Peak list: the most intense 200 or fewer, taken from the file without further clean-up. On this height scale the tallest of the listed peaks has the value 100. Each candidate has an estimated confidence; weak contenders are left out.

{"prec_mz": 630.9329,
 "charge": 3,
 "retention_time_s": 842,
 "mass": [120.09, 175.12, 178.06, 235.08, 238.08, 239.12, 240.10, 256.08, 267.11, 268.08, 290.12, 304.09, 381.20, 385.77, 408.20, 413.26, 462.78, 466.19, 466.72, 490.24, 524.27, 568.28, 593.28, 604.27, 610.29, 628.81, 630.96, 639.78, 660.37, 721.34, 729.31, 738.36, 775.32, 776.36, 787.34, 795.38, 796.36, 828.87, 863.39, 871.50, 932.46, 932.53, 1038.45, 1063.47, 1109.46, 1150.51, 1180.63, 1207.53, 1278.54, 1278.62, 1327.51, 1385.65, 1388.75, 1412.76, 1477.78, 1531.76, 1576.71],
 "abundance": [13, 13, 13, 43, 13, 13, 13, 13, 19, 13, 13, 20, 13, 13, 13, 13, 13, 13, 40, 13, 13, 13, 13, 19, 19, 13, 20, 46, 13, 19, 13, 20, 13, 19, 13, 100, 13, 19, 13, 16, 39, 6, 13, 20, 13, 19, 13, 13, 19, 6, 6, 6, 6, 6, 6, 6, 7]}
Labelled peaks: 175.12 -> y1; 466.72 -> y10++; 604.27 -> y13++; 610.29 -> y6; 639.78 -> y14++; 721.34 -> y8-NH3; 738.36 -> y8; 795.38 -> y9; 828.87 -> y17++; 863.39 -> y18-H2O++; 1063.47 -> y11; 1150.51 -> y12; 1207.53 -> y13; 1278.54 -> y14
Call: M(ox)SSQYAGSMHGGAGGYGTR - 0.99
Chemical formula: C76H115N25O28S2
Mass error: -0.9 ppm
Intensity explained: 40%
Backbone bonds with an ion: 10 of 18
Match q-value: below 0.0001
Observed mass: 1889.777 Da
Residues whose order the peaks leave open: M1-S2, S3-Y5, G12-A13, G14-T18

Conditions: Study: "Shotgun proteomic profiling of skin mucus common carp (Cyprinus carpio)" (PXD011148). Origin (species): Cyprinus carpio. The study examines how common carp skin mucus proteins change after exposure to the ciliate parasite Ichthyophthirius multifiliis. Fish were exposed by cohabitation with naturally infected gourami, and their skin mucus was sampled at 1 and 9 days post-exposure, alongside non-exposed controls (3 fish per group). Sample conditions: material: skin mucus; treatment: Ichthyophthirius multifiliis exposure by cohabitation; time: 9 days post-exposure; group: exposed 9 days. Proteolysis: trypsin. Instrument: TripleTOF 5600.